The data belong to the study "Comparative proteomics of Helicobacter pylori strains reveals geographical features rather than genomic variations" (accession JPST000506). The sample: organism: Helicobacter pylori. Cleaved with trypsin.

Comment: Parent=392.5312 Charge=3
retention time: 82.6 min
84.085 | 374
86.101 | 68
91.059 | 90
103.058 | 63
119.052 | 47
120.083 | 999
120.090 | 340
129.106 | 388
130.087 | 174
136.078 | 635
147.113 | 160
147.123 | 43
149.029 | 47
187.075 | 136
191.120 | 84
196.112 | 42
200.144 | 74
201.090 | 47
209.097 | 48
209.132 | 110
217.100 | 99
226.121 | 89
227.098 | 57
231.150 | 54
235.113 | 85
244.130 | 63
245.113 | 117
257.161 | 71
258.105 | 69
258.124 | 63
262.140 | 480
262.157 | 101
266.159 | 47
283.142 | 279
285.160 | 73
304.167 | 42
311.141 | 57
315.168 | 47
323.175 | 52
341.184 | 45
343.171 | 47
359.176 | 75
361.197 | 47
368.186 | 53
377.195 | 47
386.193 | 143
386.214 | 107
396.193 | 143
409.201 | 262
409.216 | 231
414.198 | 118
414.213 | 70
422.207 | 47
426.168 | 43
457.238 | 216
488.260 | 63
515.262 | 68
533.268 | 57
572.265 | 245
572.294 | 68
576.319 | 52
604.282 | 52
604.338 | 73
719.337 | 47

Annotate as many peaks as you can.
147.113: y1 +K; 262.140: y2 +D; 409.201: y3 +F; 572.265: y4 +Y; 719.337: y5 +F; 200.144: b2 +AK; 257.161: b3 +G; 386.214: b4 +E; 457.238: b5 +A; 130.087: y1-17; 244.130: y2-18; 245.113: y2-17; 120.083: b3-18^2; 368.186: b4-18; 201.090: int. EA; 258.105: int. GEA; 283.142: int. FY-28; 311.141: int. FY; 315.168: int. KGE; 426.168: int. YFD; 136.078: imm(Y)

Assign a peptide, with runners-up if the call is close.
* AKGEAFYFDK - 99%

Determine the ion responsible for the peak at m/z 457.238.
The peak at m/z 457.238 is the ion b5, which here means the first 5 residues (AKGEA), charge 1+.

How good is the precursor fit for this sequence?
The error is +5.0 ppm relative to the theoretical m/z of 392.5292.

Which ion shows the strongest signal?
The annotation at m/z 120.083 is b3-18^2, which stands for the first 3 residues (AKG), charge 2+ after loss of water.

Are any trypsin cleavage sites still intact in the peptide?
After K2; 1 in total.